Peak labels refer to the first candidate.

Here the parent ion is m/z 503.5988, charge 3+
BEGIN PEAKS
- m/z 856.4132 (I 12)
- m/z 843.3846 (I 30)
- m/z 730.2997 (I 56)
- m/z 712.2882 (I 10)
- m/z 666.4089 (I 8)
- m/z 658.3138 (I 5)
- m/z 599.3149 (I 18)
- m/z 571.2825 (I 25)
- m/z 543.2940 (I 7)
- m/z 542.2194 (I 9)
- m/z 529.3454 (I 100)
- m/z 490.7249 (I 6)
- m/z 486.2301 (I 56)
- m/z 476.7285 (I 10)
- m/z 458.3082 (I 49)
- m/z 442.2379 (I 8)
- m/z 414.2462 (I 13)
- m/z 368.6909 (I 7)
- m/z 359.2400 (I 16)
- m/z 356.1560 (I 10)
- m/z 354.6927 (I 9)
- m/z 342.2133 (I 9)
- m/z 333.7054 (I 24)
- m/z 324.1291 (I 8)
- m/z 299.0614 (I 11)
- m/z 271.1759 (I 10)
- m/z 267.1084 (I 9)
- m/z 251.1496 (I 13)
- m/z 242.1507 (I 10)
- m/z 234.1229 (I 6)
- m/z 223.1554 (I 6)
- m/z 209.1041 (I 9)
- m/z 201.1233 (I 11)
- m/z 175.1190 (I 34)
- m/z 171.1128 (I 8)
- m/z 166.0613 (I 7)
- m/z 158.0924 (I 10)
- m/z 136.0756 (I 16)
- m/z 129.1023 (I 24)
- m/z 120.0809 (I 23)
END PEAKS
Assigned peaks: 529.3454 (y5) | 486.2301 (DVRD internal) | 730.2997 (b6) | 458.3082 (y4) | 175.1190 (y1) | 843.3846 (b7) | 333.7054 (y6(2+)) | 359.2400 (y3) | 251.1496 (LH internal) | 712.2882 (b6-H2O) | 271.1759 (y2-NH3) | 242.1507 (AVA internal) | 158.0924 (y1-NH3) | 342.2133 (y3-NH3) | 209.1041 (HA internal) | 171.1128 (AV internal) | 666.4089 (y6) | 490.7249 (b8(2+)) | 223.1554 (LH-CO internal)
Interpretation: EDVRDDLHAVALR
P(correct): 0.99
Chemical formula: C63H105N21O22; Calculated monoisotopic mass: 1507.7743 Da; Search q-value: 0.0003; Order taken from the database: E1-D6, A11-L12

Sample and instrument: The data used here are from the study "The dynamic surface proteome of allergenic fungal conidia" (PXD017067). Recorded for this sample: organism: Alternaria alternata; material: resting conidia. enzyme=trypsin. Source instrument: Q Exactive.